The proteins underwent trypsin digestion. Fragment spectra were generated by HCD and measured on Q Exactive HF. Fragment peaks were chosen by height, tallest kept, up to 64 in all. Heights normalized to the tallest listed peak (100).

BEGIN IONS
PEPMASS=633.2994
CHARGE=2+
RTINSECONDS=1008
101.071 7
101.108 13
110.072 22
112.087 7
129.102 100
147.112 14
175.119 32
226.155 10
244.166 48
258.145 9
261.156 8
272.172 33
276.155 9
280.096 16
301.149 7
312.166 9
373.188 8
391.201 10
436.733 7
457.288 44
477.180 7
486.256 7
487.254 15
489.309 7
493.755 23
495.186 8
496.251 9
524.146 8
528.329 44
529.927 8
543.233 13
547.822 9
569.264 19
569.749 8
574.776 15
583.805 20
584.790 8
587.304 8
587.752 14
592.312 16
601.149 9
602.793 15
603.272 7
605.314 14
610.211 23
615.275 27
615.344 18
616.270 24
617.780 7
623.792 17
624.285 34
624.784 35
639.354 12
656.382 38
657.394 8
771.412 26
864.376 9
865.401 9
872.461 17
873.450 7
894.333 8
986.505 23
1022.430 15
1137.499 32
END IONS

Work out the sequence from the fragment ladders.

Precursor m/z 633.2994, charge 2+, neutral mass 1264.584 Da.

We read the y series from the C-terminus, starting from water plus a proton (19.018):
y1 147.112: +128.094 = K
y2 244.166: +97.054 = P
y4 457.288: +213.122 = maybe G + R, or N + V; order not shown
y5 528.329: +71.041 = A
y6 656.382: +128.053 = Q
y7 771.412: +115.030 = D
y8 872.461: +101.049 = T
y9 986.505: +114.044 = N
y10 1137.499: +150.994 = C(+47.98)
Last y -> MH+ (whole peptide): 128.09 = K

Reading the b ions from the N-terminus, with a proton (1.007) as the start:
b ion 280.096: +279.089 = a stretch of undetermined residues
b ion 495.186: +215.090 = maybe N + T, or Q + S; order not shown
b ion 610.211: +115.025 = D
b ion 1022.430: +412.219 = a stretch of undetermined residues
Step from the final b ion to the whole peptide (MH+ - H2O): 225.15 = maybe K + P; order not shown

The steps fix KC[+47.9847]NTDQA<gap 213.122>PK, where a mass stands for residues that they leave open.

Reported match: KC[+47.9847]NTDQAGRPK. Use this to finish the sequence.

Gap 213.122 -> GR (213.123)
The peptide's calculated mass is 1264.583 Da.

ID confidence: 90%
What each peak is:
m/z 101.07: immonium Q
m/z 101.11: a1
m/z 112.09: immonium R-NH3
m/z 129.10: y1-H2O
m/z 147.11: y1
m/z 226.16: y2-H2O
m/z 244.17: y2
m/z 280.10: b2
m/z 436.73: y8++
m/z 457.29: y4
m/z 477.18: b4-H2O
m/z 493.76: y9++
m/z 495.19: b4
m/z 528.33: y5
m/z 610.21: b5
m/z 624.78: parent-NH3++
m/z 639.35: y6-NH3
m/z 656.38: y6
m/z 771.41: y7
m/z 872.46: y8
m/z 986.51: y9
m/z 1022.43: b9
m/z 1137.50: y10